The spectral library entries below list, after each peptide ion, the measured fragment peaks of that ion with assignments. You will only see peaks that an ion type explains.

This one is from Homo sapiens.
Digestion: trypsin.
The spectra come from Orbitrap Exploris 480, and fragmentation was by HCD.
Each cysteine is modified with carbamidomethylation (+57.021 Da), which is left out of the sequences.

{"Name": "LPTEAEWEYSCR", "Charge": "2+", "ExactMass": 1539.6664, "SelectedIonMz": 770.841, "mz": [714.2949,1330.5389,900.3661,1029.4067,1100.4413,1229.4877,585.2460,211.1446,199.1081,183.1497,528.2276,328.1488,422.1820,312.1897,641.3133,310.1400,441.2320,399.1859,705.2925,827.3906,512.2659,171.1123,175.1186,1427.5964,231.0970,656.7659,956.4318,762.3410,761.8367,284.1213,423.2248,335.1498,302.1338,136.0752,484.2771,938.4375,431.1743,201.0863,203.1036,181.0972], "i": [1.000,0.530,0.498,0.455,0.431,0.327,0.205,0.174,0.160,0.137,0.125,0.118,0.116,0.099,0.095,0.093,0.090,0.088,0.087,0.084,0.082,0.081,0.079,0.075,0.067,0.065,0.057,0.050,0.047,0.041,0.038,0.035,0.035,0.033,0.033,0.032,0.030,0.029,0.028,0.025], "label": ["y5","y10","y6","y7","y8","y9","y4","b2","int. PT","a2","int. PTEAE","int. PTE","y3","b3","b6","int. PTE-H2O","b4","int. PTEA","y11-H2O++","b7","b5","int. PT-CO","y1","y11","int. TE","y10-H2O++","b8","p-H2O++ 13C","p-H2O++","int. TEA-H2O","b4-H2O","y2","int. TEA","Y immonium","a5","b8-H2O","int. TEAE","int. EA","int. TE-CO","int. PT-H2O"]}
Reliability: 0.99

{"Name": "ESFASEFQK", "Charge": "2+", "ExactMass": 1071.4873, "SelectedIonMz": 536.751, "mz": [120.0807,638.3120,709.3492,129.1020,346.1394,147.1127,856.4179,199.0712,551.2823,217.0815,130.0864,417.1761,189.0876,275.1701,258.1430,257.1581], "i": [1.000,0.397,0.334,0.161,0.132,0.118,0.115,0.101,0.088,0.083,0.081,0.075,0.060,0.059,0.052,0.050], "label": ["F immonium","y5","y6","y1-H2O","b3-H2O","y1","y7","b2-H2O","y4","b2","y1-NH3","b4-H2O","a2","y2","y2-NH3","y2-H2O"]}
Reliability: 0.99

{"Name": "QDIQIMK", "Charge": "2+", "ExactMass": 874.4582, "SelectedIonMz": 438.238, "mz": [429.2319,147.1131,278.1539,502.2713,519.2969,391.2383,580.3101,468.2126,467.2257,129.1025,632.3816,130.0866,747.4078,242.1505,357.1772,340.1506,227.0663,501.2882,711.3539,226.0827,244.0934,316.6942,217.1380,260.1416,201.1232,339.1670,355.2354,214.1552,470.2631,216.0987,373.1899,485.2377,245.1319,729.3647,229.1203,374.2042,308.1820], "i": [1.000,0.691,0.592,0.436,0.414,0.374,0.340,0.337,0.317,0.290,0.282,0.278,0.217,0.175,0.174,0.157,0.113,0.104,0.092,0.090,0.087,0.067,0.065,0.060,0.059,0.058,0.047,0.043,0.034,0.029,0.027,0.027,0.023,0.019,0.017,0.017,0.015], "label": ["p-H2O++","y1","y2","y4-NH3","y4","y3","b5-H2O","b4-NH3","b4-H2O","y1-H2O","y5","y1-NH3","y6","int. IQ","b3","b3-NH3","b2-NH3","y4-H2O","b6-H2O","b2-H2O","b2","y5++","int. IM-CO","y2-H2O","int. DI-CO","b3-H2O","int. IQI","int. IQ-CO","int. DIQI","a2","int. QIM","b4","int. IM","b6","int. DI","y6++","y5-NH3++"]}
Reliability: 0.99

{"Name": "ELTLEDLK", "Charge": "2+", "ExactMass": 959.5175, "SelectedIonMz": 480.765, "mz": [718.3958,215.1386,504.2614,617.3397,129.1019,260.1962,147.1123,375.2218,130.0861,326.1700,243.1335,486.2488,225.1228,358.1598,359.7032,357.2127,471.2442,242.1865,831.4888,700.3865], "i": [1.000,0.839,0.729,0.557,0.518,0.471,0.442,0.223,0.217,0.214,0.170,0.160,0.115,0.086,0.082,0.059,0.050,0.049,0.037,0.037], "label": ["y6","a2","y4","y5","y1-H2O","y2","y1","y3","y1-NH3","b3-H2O","b2","y4-H2O","b2-H2O","int. LED","y6++","y3-H2O","int. LEDL","y2-H2O","y7","y6-H2O"]}
Reliability: 0.99